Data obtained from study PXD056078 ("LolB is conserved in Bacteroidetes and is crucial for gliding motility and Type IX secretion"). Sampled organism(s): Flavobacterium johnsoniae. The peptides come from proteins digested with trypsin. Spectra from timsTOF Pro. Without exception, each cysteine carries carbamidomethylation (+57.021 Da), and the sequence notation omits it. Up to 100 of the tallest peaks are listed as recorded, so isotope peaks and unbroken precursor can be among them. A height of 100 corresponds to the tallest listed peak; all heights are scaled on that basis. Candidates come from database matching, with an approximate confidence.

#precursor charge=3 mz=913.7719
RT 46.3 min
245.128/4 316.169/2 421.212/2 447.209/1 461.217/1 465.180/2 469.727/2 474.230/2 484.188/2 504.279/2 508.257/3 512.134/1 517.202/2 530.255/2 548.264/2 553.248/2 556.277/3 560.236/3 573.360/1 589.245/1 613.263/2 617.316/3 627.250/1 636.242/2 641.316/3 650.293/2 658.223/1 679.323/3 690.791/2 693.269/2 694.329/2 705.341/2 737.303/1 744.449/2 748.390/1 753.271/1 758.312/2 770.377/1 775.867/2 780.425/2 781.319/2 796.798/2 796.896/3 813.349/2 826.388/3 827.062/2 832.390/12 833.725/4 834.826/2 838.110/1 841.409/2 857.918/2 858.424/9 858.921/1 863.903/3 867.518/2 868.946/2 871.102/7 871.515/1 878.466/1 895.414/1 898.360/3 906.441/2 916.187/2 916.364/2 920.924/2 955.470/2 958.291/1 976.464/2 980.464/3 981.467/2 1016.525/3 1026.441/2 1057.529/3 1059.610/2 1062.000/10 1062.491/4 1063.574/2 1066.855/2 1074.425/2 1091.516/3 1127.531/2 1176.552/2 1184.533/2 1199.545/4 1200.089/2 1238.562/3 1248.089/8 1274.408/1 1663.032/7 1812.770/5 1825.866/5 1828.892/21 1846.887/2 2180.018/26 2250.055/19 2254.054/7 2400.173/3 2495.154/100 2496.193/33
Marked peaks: 245.128 is b2, 421.212 is y7^2+, 469.727 is y8-NH3^2+, 504.279 is y4, 556.277 is y10^2+, 617.316 is b6, 650.293 is internal PFAGYN, 770.377 is y6, 832.390 is y22^3+, 841.409 is y7, 857.918 is y15^2+, 955.470 is y8, 980.464 is y17^2+, 1062.000 is y18^2+, 1199.545 is y21^2+, 1248.089 is y22^2+, 2180.018 is y19, 2495.154 is y22
Possible peptides: {"MLPFAGYNMPITYEGVNAEHETVR": "90%"}
Mods: none; Calculated monoisotopic mass: 2738.2833 Da; Mass error: +3.9 ppm; Matched intensity: 42%; Bonds covered: 11 of 23; Source protein: Aminomethyltransferase (gcvT, A0A1M7BDJ6); Location: 17-40; Protein's organism: Flavobacterium johnsoniae